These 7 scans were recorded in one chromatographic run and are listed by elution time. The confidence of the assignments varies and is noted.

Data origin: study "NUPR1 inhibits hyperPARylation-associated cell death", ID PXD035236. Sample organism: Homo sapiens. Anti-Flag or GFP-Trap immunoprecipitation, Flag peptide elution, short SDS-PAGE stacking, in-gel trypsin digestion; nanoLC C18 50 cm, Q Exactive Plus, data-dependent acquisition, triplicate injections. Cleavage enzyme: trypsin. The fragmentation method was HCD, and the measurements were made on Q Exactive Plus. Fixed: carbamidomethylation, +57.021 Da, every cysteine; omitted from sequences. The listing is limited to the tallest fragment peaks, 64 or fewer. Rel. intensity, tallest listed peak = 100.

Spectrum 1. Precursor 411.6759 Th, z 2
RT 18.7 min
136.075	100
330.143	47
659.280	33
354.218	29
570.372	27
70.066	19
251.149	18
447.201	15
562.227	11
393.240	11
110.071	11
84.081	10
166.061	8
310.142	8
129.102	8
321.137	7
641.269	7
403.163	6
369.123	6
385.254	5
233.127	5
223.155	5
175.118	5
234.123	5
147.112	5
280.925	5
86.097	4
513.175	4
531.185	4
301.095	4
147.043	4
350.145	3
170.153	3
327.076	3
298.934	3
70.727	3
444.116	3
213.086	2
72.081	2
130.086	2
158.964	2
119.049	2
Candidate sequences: no peptide assigned

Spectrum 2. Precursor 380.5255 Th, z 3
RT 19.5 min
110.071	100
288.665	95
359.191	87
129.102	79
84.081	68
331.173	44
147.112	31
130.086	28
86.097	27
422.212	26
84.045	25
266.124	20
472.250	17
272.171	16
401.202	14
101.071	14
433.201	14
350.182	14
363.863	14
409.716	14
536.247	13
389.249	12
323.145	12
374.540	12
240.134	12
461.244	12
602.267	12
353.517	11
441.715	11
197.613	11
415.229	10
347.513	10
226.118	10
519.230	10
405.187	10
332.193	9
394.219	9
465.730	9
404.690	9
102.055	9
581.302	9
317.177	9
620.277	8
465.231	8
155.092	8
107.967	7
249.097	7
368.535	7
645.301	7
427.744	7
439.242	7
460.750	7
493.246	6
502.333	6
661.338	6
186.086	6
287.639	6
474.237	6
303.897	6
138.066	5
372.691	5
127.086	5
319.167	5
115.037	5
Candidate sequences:
- [Gln->pyro-Glu]-QRAGGEPWGAK (prob. 0.60)
Fragment assignments:
84.045	a1
84.081	imm. K-NH3
101.071	imm. Q
102.055	imm. E
129.102	y1-H2O
130.086	y1-NH3
147.112	y1
372.691	y7^2+
401.202	y8^2+
433.201	b8^2+
461.244	y4

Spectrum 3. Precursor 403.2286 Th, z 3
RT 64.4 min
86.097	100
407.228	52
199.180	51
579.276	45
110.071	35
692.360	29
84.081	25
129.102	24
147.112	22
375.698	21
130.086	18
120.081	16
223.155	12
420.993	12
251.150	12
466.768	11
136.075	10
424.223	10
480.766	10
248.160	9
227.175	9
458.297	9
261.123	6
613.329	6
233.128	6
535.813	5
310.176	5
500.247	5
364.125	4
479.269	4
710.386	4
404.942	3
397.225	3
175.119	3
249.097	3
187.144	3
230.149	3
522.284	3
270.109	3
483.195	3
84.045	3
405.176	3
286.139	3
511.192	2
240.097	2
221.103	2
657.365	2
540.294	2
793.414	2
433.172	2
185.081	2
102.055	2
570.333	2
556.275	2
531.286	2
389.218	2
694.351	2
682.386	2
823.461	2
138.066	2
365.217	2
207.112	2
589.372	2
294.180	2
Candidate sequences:
- HLLDRDPLTK (prob. 0.90)
Mass error: -6.7 ppm; Backbone bonds with an ion: 7 of 9; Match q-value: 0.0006; Protein: Copine-7 (CPNE7, Q9UBL6); Protein's organism: Homo sapiens
Fragment assignments:
84.081	imm. K-NH3
86.097	imm. L/I
110.071	imm. H
129.102	y1-H2O
130.086	y1-NH3
147.112	y1
199.180	int LL-CO
223.155	a2
227.175	int LL
230.149	y2-H2O
248.160	y2
251.150	b2
365.217	y6^2+
375.698	b6^2+
397.225	prec-H2O^3+
424.223	b7^2+
458.297	y4
480.766	b8^2+
500.247	int LDRD
522.284	b9-H2O^2+
531.286	b9^2+
535.813	y9^2+

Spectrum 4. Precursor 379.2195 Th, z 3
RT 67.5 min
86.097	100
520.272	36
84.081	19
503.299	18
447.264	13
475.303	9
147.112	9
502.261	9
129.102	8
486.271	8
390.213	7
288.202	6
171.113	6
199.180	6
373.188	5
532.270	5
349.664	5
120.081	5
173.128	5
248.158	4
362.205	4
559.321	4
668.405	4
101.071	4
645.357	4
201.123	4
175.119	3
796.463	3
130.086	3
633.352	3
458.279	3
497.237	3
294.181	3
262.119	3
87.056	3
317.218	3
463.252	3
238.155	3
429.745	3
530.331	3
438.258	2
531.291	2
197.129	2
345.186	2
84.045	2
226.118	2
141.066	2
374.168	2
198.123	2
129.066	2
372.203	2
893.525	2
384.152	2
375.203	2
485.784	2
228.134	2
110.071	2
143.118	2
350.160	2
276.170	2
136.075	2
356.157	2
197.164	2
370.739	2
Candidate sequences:
- KFNILGTNTK (prob. 0.99)
Mass error: -2.7 ppm; Backbone bonds with an ion: 8 of 9; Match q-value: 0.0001; Protein: Signal transducer and activator of transcription 3 (STAT3, P40763); Protein's organism: Homo sapiens
Fragment assignments:
84.081	imm. K-NH3
86.097	imm. L/I
87.056	imm. N
120.081	imm. F
129.102	y1-H2O
130.086	y1-NH3
147.112	y1
228.134	int NI
248.158	y2
262.119	int FN
276.170	b2
362.205	y3
372.203	b3-H2O
373.188	b3-NH3
374.168	int GTNT
375.203	int FNI
390.213	b3
463.252	y4
475.303	a4
486.271	b4-NH3
502.261	y5-H2O
503.299	b4
520.272	y5
633.352	y6
Probably mixed in: LGAPQTHLGLK (3+, m/z 378.89): b2 171.113, y3 317.218, y6 668.405, y7 796.463, y8 893.525

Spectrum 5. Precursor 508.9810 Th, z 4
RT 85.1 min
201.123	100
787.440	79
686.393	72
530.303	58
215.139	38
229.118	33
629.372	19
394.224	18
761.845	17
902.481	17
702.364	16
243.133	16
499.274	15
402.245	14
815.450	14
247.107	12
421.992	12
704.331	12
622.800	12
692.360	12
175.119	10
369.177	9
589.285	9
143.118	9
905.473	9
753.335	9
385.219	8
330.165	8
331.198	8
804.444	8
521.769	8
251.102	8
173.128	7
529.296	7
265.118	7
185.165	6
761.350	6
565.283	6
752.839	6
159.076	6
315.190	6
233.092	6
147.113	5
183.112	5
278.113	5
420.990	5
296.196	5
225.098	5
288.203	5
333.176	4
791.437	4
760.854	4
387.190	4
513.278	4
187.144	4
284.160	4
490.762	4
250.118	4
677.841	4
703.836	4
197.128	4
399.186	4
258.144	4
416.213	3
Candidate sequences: none found

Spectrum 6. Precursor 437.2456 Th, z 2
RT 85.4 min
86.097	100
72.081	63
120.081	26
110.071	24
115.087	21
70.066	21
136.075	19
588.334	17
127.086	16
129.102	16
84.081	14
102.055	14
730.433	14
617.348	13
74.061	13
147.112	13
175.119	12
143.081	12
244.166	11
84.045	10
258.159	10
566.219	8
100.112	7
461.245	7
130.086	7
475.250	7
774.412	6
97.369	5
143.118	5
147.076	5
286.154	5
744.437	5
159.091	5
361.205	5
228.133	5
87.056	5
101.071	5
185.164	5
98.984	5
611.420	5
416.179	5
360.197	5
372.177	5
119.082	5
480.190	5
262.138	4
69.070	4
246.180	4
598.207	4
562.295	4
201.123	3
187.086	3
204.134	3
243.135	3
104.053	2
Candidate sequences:
- VWLNVDK (prob. 0.99)
Mass error: +1.2 ppm; Backbone bonds with an ion: 6 of 6; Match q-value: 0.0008; Protein: Inositol polyphosphate-4-phosphatase type I A (INPP4A, Q96PE3); Protein's organism: Homo sapiens
Fragment assignments:
72.081	imm. V
84.081	imm. K-NH3
86.097	imm. L/I
87.056	imm. N
129.102	y1-H2O
130.086	y1-NH3
147.112	y1
159.091	imm. W
258.159	a2
262.138	y2
286.154	b2
361.205	y3
475.250	y4
588.334	y5
774.412	y6

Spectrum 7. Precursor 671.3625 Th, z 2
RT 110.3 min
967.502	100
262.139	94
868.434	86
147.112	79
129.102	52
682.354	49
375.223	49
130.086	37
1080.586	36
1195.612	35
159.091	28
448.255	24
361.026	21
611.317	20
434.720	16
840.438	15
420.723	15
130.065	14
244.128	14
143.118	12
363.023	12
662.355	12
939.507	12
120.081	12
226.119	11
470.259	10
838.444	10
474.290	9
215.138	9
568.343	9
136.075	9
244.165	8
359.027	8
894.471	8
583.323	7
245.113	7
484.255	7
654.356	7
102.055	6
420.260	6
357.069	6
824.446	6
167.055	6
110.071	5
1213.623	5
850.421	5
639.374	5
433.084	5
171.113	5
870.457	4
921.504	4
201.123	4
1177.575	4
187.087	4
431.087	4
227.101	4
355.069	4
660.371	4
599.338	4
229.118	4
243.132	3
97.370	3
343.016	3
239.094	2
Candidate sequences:
- KVM[Oxidation]HLQDVEVK (prob. 0.85)
Mass error: -1.3 ppm; Backbone bonds with an ion: 4 of 10; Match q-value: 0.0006; Protein: E3 ubiquitin-protein ligase TRIM4 (TRIM4, Q9C037); Protein's organism: Homo sapiens
Fragment assignments:
102.055	imm. E
110.071	imm. H
129.102	y1-H2O
130.086	y1-NH3
147.112	y1
201.123	int VE-CO
229.118	int VE
375.223	y3
434.720	b7^2+
474.290	y4
484.255	b8^2+
662.355	prec-H2O^2+
840.438	a7
850.421	b7-H2O
868.434	b7
939.507	a8
967.502	b8
1195.612	b10
1213.623	y10